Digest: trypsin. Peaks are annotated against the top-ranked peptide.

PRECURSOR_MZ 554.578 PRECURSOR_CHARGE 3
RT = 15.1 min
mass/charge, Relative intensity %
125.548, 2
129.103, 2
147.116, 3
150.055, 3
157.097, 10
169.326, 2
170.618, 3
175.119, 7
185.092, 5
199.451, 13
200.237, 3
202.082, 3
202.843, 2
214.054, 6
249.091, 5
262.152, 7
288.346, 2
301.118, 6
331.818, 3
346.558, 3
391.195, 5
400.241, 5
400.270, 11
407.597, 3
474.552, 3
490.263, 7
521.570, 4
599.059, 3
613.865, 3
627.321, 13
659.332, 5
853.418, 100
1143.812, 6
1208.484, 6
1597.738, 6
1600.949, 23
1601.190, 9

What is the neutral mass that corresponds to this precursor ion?
Computed: 1660.712 Da. Method: (m/z − 1.00728) × 3.

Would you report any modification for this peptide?
Yes, the following: oxidation on M2.

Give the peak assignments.
| m/z | ion |
|---|---|
| 175.119 | y1 |
| 185.092 | b2-CH4SO |
| 202.082 | int. SN |
| 249.091 | b2 |
| 262.152 | y2 |
| 391.195 | y3 |
| 490.263 | y4 |
| 627.321 | y5 |
| 853.418 | y7 |

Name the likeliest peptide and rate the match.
{"TM[+15.9949]GSSNSQPEHVESR": "confident, 99%"}

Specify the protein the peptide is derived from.
Coatomer subunit alpha (A0A5K4F234), residues 432 to 446.

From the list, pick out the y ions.
y1, y2, y3, y4, y5 and y7.

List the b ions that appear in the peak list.
b2.